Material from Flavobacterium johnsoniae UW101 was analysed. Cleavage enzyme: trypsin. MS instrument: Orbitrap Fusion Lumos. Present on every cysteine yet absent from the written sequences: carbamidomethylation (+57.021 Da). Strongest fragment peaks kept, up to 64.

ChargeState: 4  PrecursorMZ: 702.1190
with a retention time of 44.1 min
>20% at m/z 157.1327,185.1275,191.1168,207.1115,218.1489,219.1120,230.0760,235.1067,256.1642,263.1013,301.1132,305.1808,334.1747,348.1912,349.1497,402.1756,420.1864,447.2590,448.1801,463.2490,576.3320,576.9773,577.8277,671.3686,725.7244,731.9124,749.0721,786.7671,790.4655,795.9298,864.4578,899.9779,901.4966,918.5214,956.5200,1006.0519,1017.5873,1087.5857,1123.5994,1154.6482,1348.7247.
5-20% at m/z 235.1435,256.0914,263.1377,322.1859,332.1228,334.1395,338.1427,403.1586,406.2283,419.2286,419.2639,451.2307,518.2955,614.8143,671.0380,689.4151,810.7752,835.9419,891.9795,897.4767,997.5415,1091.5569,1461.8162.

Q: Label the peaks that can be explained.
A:
- 218.1489: y(2)
- 305.1808: y(3)
- 406.2283: y(4)
- 463.2490: y(5)
- 576.3320: y(6)
- 689.4151: y(7)
- 790.4655: y(8)
- 918.5214: y(9)
- 1017.5873: y(10)
- 1154.6482: y(11)
- 577.8277: y(11)^2+
- 1348.7247: y(13)
- 1461.8162: y(14)
- 795.9298: y(15)^2+
- 864.4578: y(16)^2+
- 899.9779: y(17)^2+
- 956.5200: y(18)^2+
- 1006.0519: y(19)^2+
- 671.0380: y(19)^3+
- 1087.5857: y(20)^2+
- 749.0721: y(21)^3+
- 786.7671: y(22)^3+
- 230.0760: b(3)
- 448.1801: b(5)
- 901.4966: y(9)-17
- 997.5415: y(19)-17^2+
- 420.1864: a(5)
- 157.1327: internal AI-28
- 185.1275: internal AI
- 191.1168: internal FA-28
- 207.1115: internal AY-28
- 219.1120: internal FA
- 235.1067: internal AY
- 235.1435: internal YV-28
- 256.1642: internal AIA
- 263.1013: internal DF
- 263.1377: internal YV
- 322.1859: internal IAH
- 334.1395: internal DFA
- 334.1747: internal AYV
- 338.1427: internal AHE
- 348.1912: internal IAY
- 419.2286: internal AIAY
- 447.2590: internal IAYV
- 451.2307: internal IAHE
- 671.3686: y(19)^3+ 13C

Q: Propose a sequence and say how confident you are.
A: GGDFAIAYVIAHEIGHHVQTLLGTSAK, confident, 99%